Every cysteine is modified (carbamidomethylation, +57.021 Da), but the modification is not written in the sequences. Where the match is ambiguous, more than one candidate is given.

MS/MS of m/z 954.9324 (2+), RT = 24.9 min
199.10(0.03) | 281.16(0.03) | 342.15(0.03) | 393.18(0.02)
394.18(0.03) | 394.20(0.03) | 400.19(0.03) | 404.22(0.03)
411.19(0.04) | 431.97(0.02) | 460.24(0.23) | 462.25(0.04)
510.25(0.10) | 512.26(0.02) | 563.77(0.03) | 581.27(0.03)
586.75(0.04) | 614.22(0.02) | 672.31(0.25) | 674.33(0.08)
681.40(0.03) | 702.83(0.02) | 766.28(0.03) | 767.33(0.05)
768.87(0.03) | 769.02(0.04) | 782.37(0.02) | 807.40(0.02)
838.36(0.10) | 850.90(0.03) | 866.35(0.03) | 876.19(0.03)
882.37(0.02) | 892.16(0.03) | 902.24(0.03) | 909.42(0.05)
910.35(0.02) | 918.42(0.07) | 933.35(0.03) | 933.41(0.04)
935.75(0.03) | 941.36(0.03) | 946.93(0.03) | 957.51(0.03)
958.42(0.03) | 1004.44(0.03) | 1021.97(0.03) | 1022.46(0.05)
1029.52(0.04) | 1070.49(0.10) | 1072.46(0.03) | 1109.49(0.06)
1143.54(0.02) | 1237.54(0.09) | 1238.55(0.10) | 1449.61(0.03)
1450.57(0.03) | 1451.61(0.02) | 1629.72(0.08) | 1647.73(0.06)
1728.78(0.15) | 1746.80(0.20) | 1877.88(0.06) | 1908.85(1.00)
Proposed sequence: SN[+0.9840]GALHDAAPSSQPDPTVSG
Estimated confidence: highly likely
Modified residues: deamidation on N2 | Calculated monoisotopic mass: 1907.8497 Da | Precursor error: +0.3 ppm | Backbone bonds with an ion: 9 of 19 | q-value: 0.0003 | Protein match: Ribonuclease P protein component (rnpA, B8H1E9) | Residues: 130-149 | Observed mass: 1907.850 Da | Residues the ladder does not order: S1-H6, D7-A8, P10-S11, P14-D15, P16-T17, S19-G20
Interpreted peaks:
ion	m/z
y5	460.24
y7	672.31
b6	581.27
b8	767.33
b9	838.36
b11	1022.46
b12	1109.49
b13	1237.54
b15	1449.61
b17	1647.73
b18	1746.80
y8-H2O	782.37
b11-H2O	1004.44
b17-H2O	1629.72
b18-H2O	1728.78
precursor	1908.85
int(PDPT)	411.19
int(PDPTV)	510.25
b13 iso1	1238.55

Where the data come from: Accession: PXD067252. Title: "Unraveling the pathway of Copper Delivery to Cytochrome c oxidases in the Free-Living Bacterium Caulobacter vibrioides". The sample was taken from Caulobacter vibrioides NA1000. Sample details: strain: NA1000; material: whole cells. Proteolysis was carried out with trypsin. Instrument: timsTOF Pro.